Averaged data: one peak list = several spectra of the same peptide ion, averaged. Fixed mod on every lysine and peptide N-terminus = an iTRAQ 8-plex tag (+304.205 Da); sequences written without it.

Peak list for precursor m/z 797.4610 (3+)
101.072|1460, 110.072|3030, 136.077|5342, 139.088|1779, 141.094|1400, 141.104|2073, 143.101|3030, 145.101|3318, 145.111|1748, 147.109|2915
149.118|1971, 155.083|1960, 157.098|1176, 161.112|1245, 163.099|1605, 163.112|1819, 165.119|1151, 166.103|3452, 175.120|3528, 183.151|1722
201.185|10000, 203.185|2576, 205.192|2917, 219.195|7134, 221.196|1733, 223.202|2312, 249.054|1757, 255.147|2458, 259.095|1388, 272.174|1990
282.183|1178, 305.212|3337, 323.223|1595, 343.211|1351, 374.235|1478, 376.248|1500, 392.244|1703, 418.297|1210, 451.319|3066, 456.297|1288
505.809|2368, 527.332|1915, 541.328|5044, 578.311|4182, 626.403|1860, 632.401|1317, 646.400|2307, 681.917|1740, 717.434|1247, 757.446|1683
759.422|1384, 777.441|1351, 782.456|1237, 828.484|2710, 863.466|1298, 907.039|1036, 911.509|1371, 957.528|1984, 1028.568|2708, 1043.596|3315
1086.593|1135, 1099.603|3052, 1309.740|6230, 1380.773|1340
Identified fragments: 175.12 y1, 255.15 y2-NH3, 272.17 y2, 282.18 int. APL, 305.21 intact tag, 343.21 y3, 392.24 b1, 456.30 y4, 505.81 b4 2+, 541.33 b5 2+, 578.31 b3, 626.40 y6, 646.40 b7 2+, 681.92 b8 2+, 717.43 b9 2+, 757.45 y7, 828.48 y8, 907.04 y15 2+, 911.51 b13 2+, 957.53 y9, 1028.57 y10, 1099.60 y11, 1309.74 y13, 1380.77 y14
Peptide: SADKAPLAAEAMGIIAPR (0.99)
PTMs: only the fixed ones; Elemental formula: C91[13C]14H180N28[15N]2O30S; Monoisotopic mass: 2389.3613 Da; Share of listed intensity explained: 38%; Cleavages seen: 15 of 17; Protein's organism: Escherichia coli

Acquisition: The sample was prepared from Escherichia coli. Fragmentation was done with HCD.